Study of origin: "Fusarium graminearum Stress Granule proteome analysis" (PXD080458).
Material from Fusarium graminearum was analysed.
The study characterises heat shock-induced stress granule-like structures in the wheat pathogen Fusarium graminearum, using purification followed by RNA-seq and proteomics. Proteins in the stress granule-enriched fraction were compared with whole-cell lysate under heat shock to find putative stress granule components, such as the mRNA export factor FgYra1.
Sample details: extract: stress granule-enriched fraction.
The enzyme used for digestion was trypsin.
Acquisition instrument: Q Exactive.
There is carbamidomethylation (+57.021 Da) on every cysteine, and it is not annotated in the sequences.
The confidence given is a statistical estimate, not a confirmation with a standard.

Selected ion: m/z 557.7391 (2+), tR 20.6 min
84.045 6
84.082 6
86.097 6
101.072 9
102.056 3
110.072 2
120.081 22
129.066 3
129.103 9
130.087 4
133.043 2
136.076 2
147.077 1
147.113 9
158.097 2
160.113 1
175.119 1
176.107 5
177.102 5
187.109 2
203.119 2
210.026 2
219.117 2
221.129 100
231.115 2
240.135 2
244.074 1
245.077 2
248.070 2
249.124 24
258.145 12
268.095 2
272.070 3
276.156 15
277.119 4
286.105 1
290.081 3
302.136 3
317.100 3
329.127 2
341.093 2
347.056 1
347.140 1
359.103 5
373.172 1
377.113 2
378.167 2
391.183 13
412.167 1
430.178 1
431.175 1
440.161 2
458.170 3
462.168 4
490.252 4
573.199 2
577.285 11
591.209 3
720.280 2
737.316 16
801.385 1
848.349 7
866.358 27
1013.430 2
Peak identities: 147.113: y(1)+ +K, 276.156: y(2)+ +E, 391.183: y(3)+ +D, 490.252: y(4)+ +V, 577.285: y(5)+ +S, 737.316: y(6)+ +C, 866.358: y(7)+ +E, 1013.430: y(8)+ +F, 249.124: b(2)+ +TF, 378.167: b(3)+ +E, 129.103: y(1)-H2O+, 130.087: y(1)-NH3+, 258.145: y(2)-H2O+, 373.172: y(3)-H2O+, 848.349: y(7)-H2O+, 231.115: b(2)-H2O+, 221.129: a(2)+, 187.109: int. SV, 245.077: int. DE, 248.070: int. CS, 272.070: int. EC-H2O, 277.119: int. FE, 290.081: int. EC, 302.136: int. SVD, 329.127: int. CSV-H2O, 347.140: int. CSV, 359.103: int. ECS-H2O, 377.113: int. ECS, 431.175: int. SVDE, 462.168: int. CSVD, 84.045: imm. E-H2O, 84.082: imm. K-NH3, 102.056: imm. E, 120.081: imm. F, 133.043: imm. C(cam)
Suggested sequence: TFECSVDEK
Match confidence: 99%
Modifications: only the fixed ones; Elemental formula: C46H71N11O19S; Theoretical neutral mass: 1113.4648 Da; Mass error: -1.1 ppm; Share of listed intensity explained: 82%; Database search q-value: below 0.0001; Source protein: Fe2OG dioxygenase domain-containing protein (FUG_LOCUS244972, A0A2H3FV83); Position in protein: 78-86; Organism: Gibberella zeae; Neutral mass: 1113.464 Da; Residues the ladder does not order: none